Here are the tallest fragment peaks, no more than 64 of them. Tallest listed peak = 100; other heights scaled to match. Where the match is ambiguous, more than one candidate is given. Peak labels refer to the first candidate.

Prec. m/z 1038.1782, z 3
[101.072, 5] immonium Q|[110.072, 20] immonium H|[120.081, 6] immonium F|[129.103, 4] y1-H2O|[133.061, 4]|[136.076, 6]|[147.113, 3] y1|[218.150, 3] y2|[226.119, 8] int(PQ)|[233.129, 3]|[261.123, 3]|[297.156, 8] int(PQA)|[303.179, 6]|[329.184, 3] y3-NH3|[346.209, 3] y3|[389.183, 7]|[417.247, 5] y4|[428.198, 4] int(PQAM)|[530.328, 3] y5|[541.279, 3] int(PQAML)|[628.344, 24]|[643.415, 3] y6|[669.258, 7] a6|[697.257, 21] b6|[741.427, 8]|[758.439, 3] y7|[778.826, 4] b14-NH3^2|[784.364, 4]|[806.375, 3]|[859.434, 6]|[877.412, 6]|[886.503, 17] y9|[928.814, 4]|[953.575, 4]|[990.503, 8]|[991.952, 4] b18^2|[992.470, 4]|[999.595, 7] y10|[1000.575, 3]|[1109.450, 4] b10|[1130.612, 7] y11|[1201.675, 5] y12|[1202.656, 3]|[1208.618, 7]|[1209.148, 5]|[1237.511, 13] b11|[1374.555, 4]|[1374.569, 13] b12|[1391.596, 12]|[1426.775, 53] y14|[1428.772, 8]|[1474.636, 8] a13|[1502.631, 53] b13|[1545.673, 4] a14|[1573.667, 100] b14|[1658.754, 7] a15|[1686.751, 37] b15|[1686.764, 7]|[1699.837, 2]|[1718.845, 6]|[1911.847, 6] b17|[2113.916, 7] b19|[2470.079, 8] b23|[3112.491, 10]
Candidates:
* EN(-17.03)GFEHPSEVQHQALPQAMLGADILAQAK, probability 65%
Neutral mass: 3111.513 Da

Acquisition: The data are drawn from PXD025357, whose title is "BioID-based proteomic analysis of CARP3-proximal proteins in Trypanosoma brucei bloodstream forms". Sample organism: Trypanosoma brucei. Sample conditions: material: cells; time: bloodstream form. The enzyme used for digestion was trypsin. Spectrometer: Q Exactive. Note that fragments of known charge are reported as if singly charged.